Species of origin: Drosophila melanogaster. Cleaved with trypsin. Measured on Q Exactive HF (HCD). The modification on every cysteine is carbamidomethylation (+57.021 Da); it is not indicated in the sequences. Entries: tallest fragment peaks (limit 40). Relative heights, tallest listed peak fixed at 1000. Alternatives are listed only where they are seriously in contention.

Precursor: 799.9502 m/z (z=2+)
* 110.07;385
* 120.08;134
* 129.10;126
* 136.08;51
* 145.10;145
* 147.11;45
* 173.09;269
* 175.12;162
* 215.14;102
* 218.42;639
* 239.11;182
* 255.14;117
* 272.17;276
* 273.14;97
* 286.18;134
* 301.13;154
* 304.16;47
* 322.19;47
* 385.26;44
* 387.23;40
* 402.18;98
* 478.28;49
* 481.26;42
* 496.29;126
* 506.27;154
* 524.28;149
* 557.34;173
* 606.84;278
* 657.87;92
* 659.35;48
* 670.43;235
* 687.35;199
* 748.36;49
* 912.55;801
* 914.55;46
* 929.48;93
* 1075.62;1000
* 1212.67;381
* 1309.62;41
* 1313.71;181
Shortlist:
* TALTHYLEITAIPR (confidence 99%)
Modified residues: none
Elemental formula: C73H119N19O21
Share of listed intensity explained: 82%
Cleavages seen: 10 of 13
Measured neutral mass: 1597.886 Da
Fragment ions: Imm-H 110.07; Imm-Y 136.08; a2 145.10; b2 173.09; y1 175.12; LT internal 215.14; TH internal 239.11; y2-NH3 255.14; y2 272.17; HY-CO internal 273.14; b3 286.18; HY internal 301.13; y3 385.26; b4 387.23; THY internal 402.18; a5 496.29; b5-H2O 506.27; b5 524.28; y5 557.34; y10++ 606.84; a6 659.35; y6 670.43; b6 687.35; y8 912.55; b8 929.48; y9 1075.62; y10 1212.67; y11 1313.71